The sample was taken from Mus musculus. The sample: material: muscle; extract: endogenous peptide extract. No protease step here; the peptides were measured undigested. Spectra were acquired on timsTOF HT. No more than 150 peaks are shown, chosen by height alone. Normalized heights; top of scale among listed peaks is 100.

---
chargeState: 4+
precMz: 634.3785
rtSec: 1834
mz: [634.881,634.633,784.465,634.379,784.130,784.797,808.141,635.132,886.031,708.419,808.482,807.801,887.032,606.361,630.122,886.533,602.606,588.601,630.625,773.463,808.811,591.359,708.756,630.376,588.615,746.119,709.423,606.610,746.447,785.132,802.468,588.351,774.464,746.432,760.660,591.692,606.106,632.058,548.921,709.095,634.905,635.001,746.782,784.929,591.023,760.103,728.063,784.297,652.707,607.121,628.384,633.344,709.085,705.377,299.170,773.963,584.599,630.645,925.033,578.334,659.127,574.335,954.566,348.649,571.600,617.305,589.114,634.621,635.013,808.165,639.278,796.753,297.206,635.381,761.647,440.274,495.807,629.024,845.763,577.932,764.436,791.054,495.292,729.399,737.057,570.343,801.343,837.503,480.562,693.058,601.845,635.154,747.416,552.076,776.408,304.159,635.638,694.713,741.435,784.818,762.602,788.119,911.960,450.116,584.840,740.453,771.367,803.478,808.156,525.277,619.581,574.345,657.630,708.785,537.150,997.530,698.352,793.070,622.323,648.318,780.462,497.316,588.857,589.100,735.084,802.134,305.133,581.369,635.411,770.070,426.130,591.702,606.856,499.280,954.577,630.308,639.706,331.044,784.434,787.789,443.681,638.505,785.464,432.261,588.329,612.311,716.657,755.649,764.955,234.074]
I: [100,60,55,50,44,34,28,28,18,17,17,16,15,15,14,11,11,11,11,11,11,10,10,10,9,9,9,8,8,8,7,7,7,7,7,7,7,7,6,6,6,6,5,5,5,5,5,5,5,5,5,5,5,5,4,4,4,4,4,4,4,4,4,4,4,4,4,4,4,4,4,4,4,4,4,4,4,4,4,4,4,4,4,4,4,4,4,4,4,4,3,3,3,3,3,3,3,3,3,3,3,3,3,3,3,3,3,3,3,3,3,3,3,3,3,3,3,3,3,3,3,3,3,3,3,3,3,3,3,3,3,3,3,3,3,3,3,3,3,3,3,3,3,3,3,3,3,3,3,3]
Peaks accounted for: y12++ (773.463); y13++ +K (837.503); y14++ +P (886.031); y14+++ (591.023); y15++ +H (954.566); y17+++ +SK (708.419); y18+++ +L (746.119); y19+++ +N (784.130); y20+++ +A (807.801); y20++++ (606.106); b3 +LAN (299.170); b5 +LS (499.280); b7 +KH (764.436); b9++ +PK (495.292); y12-NH3++ (764.955); b7-H2O (746.432); b7-NH3 (747.416); prec-NH3++++ (630.122); prec++++ (634.379); y14+++ isotope (591.359); y14+++ 2nd isotope (591.692); y20++++ isotope (606.361); y20++++ 2nd isotope (606.610); y20++++ 3rd isotope (606.856); prec-NH3++++ isotope (630.376); prec-NH3++++ 2nd isotope (630.625); prec++++ isotope (634.633); prec++++ 2nd isotope (634.881); y17+++ isotope (708.756); y17+++ 2nd isotope (709.085); y17+++ 2nd isotope (709.095); y17+++ 3rd isotope (709.423); y18+++ isotope (746.447); y18+++ 2nd isotope (746.782); y12++ isotope (773.963); y12++ 2nd isotope (774.464); y19+++ isotope (784.465); y19+++ 2nd isotope (784.797); y19+++ 3rd isotope (785.132); y20+++ isotope (808.141); y20+++ 2nd isotope (808.482); y20+++ 3rd isotope (808.811); y14++ isotope (886.533); y14++ 2nd isotope (887.032)
Top hit: LANLSKHPKFEEILTRLRLQK
Est. probability: 0.90
Alternatives: none in contention
Molecular formula: C115H196N34O30
Theoretical neutral mass: 2533.4857 Da
Mass error: -0.3 ppm
Matched intensity: 61%
Bonds covered: 9 of 20
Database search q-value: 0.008
Species: Mus musculus
Order taken from the database: F10-K21